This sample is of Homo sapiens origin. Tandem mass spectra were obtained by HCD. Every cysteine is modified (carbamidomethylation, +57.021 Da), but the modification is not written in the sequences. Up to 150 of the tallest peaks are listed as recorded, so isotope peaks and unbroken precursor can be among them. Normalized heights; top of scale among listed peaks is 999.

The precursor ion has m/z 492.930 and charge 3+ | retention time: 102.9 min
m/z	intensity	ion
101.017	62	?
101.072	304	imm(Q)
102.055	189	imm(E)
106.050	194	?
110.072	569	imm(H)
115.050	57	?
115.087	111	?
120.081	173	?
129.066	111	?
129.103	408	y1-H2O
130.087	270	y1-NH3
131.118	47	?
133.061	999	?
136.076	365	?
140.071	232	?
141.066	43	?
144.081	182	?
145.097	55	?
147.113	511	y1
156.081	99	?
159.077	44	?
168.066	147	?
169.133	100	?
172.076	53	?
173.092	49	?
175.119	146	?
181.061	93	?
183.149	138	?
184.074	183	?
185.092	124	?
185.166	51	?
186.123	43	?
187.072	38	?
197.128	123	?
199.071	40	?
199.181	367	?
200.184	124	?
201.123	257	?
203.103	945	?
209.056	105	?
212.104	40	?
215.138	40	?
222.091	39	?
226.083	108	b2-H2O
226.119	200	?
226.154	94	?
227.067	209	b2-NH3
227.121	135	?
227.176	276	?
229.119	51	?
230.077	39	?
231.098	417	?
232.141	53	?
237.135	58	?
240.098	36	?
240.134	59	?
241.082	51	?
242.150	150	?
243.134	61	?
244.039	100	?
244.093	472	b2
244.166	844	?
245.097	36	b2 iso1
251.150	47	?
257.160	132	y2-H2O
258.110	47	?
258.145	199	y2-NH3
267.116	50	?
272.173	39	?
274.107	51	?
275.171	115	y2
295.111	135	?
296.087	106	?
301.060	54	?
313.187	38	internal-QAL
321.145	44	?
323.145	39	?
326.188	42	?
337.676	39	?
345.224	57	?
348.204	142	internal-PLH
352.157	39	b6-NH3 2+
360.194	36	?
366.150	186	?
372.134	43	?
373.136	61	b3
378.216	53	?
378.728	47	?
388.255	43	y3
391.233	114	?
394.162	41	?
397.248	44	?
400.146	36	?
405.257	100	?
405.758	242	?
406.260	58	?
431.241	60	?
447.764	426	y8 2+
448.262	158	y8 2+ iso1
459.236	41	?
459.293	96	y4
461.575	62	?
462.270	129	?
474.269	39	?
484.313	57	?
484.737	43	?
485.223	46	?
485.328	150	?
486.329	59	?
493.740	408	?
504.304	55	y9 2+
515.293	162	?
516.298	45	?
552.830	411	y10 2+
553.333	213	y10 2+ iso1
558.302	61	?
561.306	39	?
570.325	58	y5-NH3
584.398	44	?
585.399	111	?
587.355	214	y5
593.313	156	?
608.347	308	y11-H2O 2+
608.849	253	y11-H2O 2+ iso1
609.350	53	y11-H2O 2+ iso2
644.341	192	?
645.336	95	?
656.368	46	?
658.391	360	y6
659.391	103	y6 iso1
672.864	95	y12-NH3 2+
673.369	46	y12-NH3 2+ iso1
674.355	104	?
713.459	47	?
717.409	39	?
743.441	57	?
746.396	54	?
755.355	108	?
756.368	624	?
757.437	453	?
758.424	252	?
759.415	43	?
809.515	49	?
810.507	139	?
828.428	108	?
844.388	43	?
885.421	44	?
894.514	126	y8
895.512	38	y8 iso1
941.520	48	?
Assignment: DQEPLHVAQALQK (confidence 99%)
Elemental formula: C64H105N19O21 | Share of listed intensity explained: 32% | Protein match: Plasminogen activator inhibitor 1 (SERPINE1, P05121) | Position in protein: 334-346 | Neutral mass: 1475.768 Da | Residues whose order the peaks leave open: D1-Q2, H6-V7